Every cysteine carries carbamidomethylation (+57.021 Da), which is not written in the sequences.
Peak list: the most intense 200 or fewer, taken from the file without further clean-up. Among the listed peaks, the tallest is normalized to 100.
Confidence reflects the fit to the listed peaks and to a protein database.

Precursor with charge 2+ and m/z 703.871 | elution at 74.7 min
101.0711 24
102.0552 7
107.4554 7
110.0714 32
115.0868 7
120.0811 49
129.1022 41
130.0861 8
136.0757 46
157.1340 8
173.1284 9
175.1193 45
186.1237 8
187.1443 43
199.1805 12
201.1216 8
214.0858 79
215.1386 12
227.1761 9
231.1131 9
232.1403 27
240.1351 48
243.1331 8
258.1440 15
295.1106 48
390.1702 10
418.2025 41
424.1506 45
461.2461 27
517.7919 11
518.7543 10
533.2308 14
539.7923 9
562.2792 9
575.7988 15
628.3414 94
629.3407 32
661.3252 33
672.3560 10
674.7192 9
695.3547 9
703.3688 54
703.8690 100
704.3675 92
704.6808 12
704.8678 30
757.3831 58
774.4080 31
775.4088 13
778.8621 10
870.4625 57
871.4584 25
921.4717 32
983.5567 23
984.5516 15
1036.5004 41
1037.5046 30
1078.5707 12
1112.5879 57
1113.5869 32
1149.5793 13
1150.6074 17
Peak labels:
mz,ion
175.1193,y1
232.1403,y2
418.2025,y4
533.2308,y5
661.3252,y6
774.4080,y7
921.4717,y8
461.2461,y8 2+
1036.5004,y9
518.7543,y9 2+
1149.5793,y10
258.1440,b3
757.3831,y7-NH3
240.1351,b3-H2O
695.3547,p-NH3 2+
703.8690,p 2+
102.0552,imm E
120.0811,imm F
704.3675,p 2+ isotope
704.8678,p 2+ 2nd isotope
775.4088,y7 isotope
1037.5046,y9 isotope
Suggested sequence: GSLLDFLKDGEGR
ID confidence: 99%
Formula: C61H99N17O21; Matched intensity: 44%; Bond coverage: 9 of 12
Another precursor seems to contribute: FM[Oxidation]ELLEPLNER [z=2] - b2 295.1106, b3 424.1506, y5 628.3414, y7 870.4625, y9 1112.5879

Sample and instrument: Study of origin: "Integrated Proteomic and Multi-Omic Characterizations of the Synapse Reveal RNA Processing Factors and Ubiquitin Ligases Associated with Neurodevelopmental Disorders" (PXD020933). The study's record names Homo sapiens and Mus musculus. Sample conditions: material: fetal cortex; time: third trimester; extract: postsynaptic density fraction. enzyme=trypsin. The instrument in this experiment was Q Exactive; ions were fragmented by HCD.